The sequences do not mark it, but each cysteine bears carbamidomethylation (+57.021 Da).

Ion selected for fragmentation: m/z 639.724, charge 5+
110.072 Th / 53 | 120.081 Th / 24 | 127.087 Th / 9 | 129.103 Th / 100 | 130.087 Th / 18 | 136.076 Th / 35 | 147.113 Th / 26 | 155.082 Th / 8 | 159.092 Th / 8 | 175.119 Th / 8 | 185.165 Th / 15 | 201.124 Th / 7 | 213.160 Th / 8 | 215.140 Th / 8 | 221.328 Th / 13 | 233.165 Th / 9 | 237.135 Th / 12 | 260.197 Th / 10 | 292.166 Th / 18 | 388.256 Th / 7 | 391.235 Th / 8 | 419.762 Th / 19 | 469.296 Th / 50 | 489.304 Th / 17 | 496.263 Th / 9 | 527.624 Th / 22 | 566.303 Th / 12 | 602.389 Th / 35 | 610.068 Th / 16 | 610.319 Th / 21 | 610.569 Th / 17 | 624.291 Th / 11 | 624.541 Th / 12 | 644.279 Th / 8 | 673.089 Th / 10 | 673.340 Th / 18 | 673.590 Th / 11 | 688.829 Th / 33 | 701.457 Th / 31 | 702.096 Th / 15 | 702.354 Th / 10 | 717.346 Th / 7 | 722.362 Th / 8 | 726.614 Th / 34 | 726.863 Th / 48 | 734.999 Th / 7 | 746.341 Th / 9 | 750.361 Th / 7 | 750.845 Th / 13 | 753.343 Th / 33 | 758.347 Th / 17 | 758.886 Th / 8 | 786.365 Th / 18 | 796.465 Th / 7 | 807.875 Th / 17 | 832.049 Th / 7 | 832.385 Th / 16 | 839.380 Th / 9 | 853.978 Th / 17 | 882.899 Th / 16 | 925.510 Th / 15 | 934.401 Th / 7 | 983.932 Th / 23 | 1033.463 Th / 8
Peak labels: 147.113: y1; 260.197: y2; 388.256: y4; 489.304: y5; 602.389: y6; 701.457: y7; 419.762: y8 2+; 469.296: y9 2+; 527.624: y14 3+; 292.166: b2; 391.235: b3; 758.347: b6; 750.361: b12 2+; 807.875: b13 2+; 753.343: b18 3+; 786.365: b19 3+; 832.049: b20 3+; 129.103: y1-H2O; 130.087: y1-NH3; 185.165: internal VI-CO; 213.160: internal VI; 215.140: internal IT; 237.135: internal VH; 110.072: immonium H; 136.076: immonium Y; 159.092: immonium W; 832.385: b20 3+ iso1
Best match: YKVDHDERLDLDDGRWEDVHVITGALK
Assignment confidence: very high
PTMs: none; Share of listed intensity explained: 54%; Cleavages seen: 13 of 26; Taxon: Homo sapiens; Residues the ladder does not order: Y1-K2, D4-D6, E7-D12, G14-D18, G24-A25

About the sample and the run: Derived from Homo sapiens. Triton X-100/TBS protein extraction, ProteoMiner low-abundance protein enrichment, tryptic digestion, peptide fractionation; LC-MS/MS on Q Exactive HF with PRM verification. Sample conditions: material: bladder tissue; method: LC-MS/MS, Q Exactive HF. Protease: trypsin. MS2 fragmentation method: HCD.